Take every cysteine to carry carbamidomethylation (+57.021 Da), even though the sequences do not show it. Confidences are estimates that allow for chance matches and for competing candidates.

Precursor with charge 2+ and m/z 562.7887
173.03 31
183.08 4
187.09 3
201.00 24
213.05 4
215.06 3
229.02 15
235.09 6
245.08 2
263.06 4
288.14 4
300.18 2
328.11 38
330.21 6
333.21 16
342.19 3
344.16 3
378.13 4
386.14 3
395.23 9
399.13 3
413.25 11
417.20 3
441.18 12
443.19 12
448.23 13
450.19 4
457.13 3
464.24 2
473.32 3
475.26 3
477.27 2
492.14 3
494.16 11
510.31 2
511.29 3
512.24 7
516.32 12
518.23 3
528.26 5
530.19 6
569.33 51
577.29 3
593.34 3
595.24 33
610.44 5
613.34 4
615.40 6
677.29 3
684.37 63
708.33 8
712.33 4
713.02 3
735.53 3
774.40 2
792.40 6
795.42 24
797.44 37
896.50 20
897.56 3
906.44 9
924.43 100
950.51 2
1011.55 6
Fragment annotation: 173.03 -> a2, 183.08 -> b2-H2O, 201.00 -> b2, 330.21 -> b3, 333.21 -> y2, 399.13 -> b4-H2O, 417.20 -> b4, 448.23 -> y3, 530.19 -> b5, 577.29 -> y4-H2O, 595.24 -> y4, 677.29 -> b6, 708.33 -> y5, 774.40 -> b7-H2O, 792.40 -> b7, 795.42 -> y6, 906.44 -> y7-H2O, 924.43 -> y7, 950.51 -> a8
Candidate sequences:
1) TVESIFDWK - 99%
Elemental formula: C53H77N11O16 | Calculated monoisotopic mass: 1123.5550 Da | Bonds covered: 6 of 8 | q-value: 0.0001 | Measured neutral mass: 1123.563 Da | Order taken from the database: T1-V2, W8-K9

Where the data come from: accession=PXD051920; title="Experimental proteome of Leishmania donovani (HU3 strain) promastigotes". The sample originates from Leishmania donovani. Recorded for this sample: strain: HU3; material: promastigote cells; time: mid-logarithmic growth phase; medium: RPMI with 10% fetal bovine serum and hemin. The proteins were cleaved with trypsin. Mass spectrometer used: LTQ Orbitrap Velos. Expect fragment mass errors of up to 0.5 m/z.